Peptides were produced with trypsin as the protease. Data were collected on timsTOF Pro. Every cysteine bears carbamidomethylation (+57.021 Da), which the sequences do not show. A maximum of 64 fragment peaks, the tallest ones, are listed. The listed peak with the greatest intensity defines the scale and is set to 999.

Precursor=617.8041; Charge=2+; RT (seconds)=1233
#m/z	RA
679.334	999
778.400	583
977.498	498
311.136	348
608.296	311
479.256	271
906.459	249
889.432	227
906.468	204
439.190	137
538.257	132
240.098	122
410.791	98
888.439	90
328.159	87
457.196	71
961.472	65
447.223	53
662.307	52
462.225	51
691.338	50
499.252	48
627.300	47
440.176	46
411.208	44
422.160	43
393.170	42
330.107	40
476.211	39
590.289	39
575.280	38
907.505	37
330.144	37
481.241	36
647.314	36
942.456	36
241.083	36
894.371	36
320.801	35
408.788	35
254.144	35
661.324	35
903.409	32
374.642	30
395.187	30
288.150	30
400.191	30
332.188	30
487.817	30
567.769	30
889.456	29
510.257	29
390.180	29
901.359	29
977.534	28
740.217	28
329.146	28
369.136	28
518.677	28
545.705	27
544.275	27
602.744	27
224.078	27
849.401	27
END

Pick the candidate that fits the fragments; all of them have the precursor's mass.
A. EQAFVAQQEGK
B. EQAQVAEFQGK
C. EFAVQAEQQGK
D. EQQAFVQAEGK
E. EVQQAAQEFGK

The answer is B, EQAQVAEFQGK.

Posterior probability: 99%
Ions assigned: 240.10 is b2-18, 241.08 is b2-17, 311.14 is b3-18, 328.16 is internal QAQ, 329.15 is b3, 332.19 is y3, 439.19 is b4-18, 440.18 is b4-17, 457.20 is b4, 462.23 is y4-17, 476.21 is internal AEFQ, 479.26 is y4, 538.26 is b5-18, 544.28 is y10-18^2+, 590.29 is y5-18, 608.30 is y5, 627.30 is b6, 661.32 is y6-18, 662.31 is y6-17, 679.33 is y6, 778.40 is y7, 888.44 is y8-18, 889.43 is y8-17, 903.41 is b8, 906.47 is y8, 977.50 is y9